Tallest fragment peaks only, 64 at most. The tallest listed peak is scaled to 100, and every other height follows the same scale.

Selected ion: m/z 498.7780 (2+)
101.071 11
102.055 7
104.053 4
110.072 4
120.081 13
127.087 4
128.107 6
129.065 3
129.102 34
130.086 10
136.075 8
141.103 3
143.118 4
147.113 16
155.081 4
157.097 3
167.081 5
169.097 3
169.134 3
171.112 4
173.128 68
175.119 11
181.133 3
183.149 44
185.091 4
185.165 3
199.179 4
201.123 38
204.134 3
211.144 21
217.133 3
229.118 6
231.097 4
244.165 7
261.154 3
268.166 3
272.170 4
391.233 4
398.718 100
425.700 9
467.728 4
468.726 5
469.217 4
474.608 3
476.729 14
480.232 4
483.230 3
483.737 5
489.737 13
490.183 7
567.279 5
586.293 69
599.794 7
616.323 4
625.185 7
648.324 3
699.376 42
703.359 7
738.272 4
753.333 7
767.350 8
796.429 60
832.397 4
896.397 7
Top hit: TVPLGEQPR
ID confidence: 98%
Competing matches: nothing close
Calculated mass: 995.5400 Da | Share of listed intensity explained: 62% | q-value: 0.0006 | Residues the ladder does not order: T1-V2, G5-Q7
Fragment annotation: 101.071 (immonium Q); 102.055 (immonium E); 143.118 (int. LG-CO); 171.112 (int. LG); 173.128 (a2); 175.119 (y1); 183.149 (int. PL-CO); 201.123 (b2); 211.144 (int. PL); 268.166 (int. PLG); 272.170 (y2); 398.718 (y7^2); 586.293 (y5); 699.376 (y6); 796.429 (y7)

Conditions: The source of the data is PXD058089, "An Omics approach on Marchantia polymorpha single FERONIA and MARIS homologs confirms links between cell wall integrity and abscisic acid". Derived from Marchantia polymorpha. Experimental condition: run type: fraction series; material: thallus with rhizoids; pooled conditions: Tak-1, Tak-2, Mpfer-1, Mpmri-1; extract: strong cation exchange fractionation; fraction: SCX fraction 6. The proteins had been digested by trypsin. The mass spectrometer used was Q Exactive Plus, with HCD as the fragmentation method.